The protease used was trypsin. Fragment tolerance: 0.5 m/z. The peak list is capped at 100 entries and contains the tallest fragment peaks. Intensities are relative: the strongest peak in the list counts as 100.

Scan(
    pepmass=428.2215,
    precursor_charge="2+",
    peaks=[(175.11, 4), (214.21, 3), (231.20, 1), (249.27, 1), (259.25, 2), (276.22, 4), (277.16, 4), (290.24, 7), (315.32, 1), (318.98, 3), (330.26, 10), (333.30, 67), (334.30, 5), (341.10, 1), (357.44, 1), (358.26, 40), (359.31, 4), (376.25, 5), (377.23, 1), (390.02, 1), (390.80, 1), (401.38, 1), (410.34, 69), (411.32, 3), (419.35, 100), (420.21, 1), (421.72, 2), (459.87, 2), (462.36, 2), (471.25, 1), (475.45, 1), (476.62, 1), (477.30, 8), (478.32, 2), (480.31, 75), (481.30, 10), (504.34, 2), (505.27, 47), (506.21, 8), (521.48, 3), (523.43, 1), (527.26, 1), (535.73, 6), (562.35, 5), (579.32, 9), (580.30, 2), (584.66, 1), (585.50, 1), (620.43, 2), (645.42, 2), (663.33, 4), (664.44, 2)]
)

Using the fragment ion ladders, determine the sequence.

Precursor m/z 428.2215, charge 2+, neutral mass 854.428 Da.

Here is the y series, read from the C-terminus and starting from water plus a proton (19.018):
y1 175.11: +156.09 = R
y2 276.22: +101.11 = T
y3 333.30: +57.08 = G
y4 480.31: +147.01 = F
y5 579.32: +99.01 = V
Going from the last y ion to the whole peptide (MH+): 276.12 = a gap that may be E + F, or E + M(+15.99), or L/I + Y (this step gives no order)

Reading from the N-terminal end, the b series starts at a proton (1.007):
b2 277.16: +276.15 = a gap that may be E + F, or E + M(+15.99), or L/I + Y (this step gives no order)
b3 376.25: +99.09 = V
b5 580.30: +204.05 = a gap that may be F + G, or G + M(+15.99) (this step gives no order)
From the last b ion up to MH+ less water: 257.13 = a gap that may be A + W, or C(+57.02) + P, or E + K/Q, or R + T (this step gives no order)

The steps fix [gap 276.15]VFGTR, where a mass stands for residues that they leave open.

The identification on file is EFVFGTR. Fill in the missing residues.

276.15 = EF (calculated 276.111)
Total: 854.429 Da calculated, 854.428 Da from the precursor.

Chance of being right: 99%
Annotation: 175.11 [y1]; 276.22 [y2]; 277.16 [b2]; 290.24 [y5++]; 333.30 [y3]; 358.26 [b3-H2O]; 359.31 [b3-H2O M+1]; 376.25 [b3]; 377.23 [b3 M+1]; 419.35 [precursor-H2O++]; 480.31 [y4]; 481.30 [y4 M+1]; 505.27 [b4-H2O]; 506.21 [b4-H2O M+1]; 579.32 [y5]; 580.30 [b5]; 663.33 [b6-H2O]; 664.44 [b6-H2O M+1]